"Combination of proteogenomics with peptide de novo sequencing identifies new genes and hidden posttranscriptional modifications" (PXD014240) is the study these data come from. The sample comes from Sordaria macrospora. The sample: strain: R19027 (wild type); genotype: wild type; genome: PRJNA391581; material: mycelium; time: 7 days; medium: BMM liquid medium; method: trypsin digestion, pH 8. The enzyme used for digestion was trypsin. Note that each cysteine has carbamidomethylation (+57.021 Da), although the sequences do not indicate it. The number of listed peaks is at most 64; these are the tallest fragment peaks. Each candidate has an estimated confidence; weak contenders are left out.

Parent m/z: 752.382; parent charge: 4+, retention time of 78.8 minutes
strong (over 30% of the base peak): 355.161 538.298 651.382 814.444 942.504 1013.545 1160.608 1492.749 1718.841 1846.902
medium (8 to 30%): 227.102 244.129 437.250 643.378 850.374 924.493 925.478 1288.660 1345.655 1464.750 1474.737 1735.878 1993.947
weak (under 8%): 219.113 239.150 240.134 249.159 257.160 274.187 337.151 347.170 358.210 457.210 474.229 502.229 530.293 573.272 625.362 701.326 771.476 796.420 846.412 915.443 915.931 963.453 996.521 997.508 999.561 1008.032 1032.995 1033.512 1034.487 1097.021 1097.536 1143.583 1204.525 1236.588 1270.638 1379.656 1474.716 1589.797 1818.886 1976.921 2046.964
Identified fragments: 274.187: y2, 437.250: y3, 538.298: y4, 651.382: y5, 814.444: y6, 942.504: y7, 1013.545: y8, 1160.608: y9, 257.160: b2, 358.210: b3, 530.293: b5, 643.378: b6, 771.476: b7, 1288.660: b11, 1492.749: b13, 1589.797: b14, 1718.841: b15, 1846.902: b16, 924.493: y7-H2O, 925.478: y7-NH3, 996.521: y8-NH3, 1143.583: y9-NH3, 915.931: y15-NH3++, 239.150: b2-H2O, 240.134: b2-NH3, 625.362: b6-H2O, 1270.638: b11-H2O, 1474.737: b13-H2O, 915.443: b16-NH3++, 1464.750: a13, 219.113: internal-FA, 227.102: internal-PE, 244.129: internal-KD, 337.151: internal-PEQ-H2O, 347.170: internal-QFA, 355.161: internal-PEQ, 502.229: internal-FPEQ, 701.326: internal-PEQFAQ
Ranking:
- KQTTAIKDLCEGFPEQFAQYLTYVR: very high
PTMs: only the fixed ones | Formula: C136H208N34O41S | Calculated monoisotopic mass: 3005.4957 Da | Bonds covered: 17 of 24 | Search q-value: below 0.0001 | Neutral mass: 3005.499 Da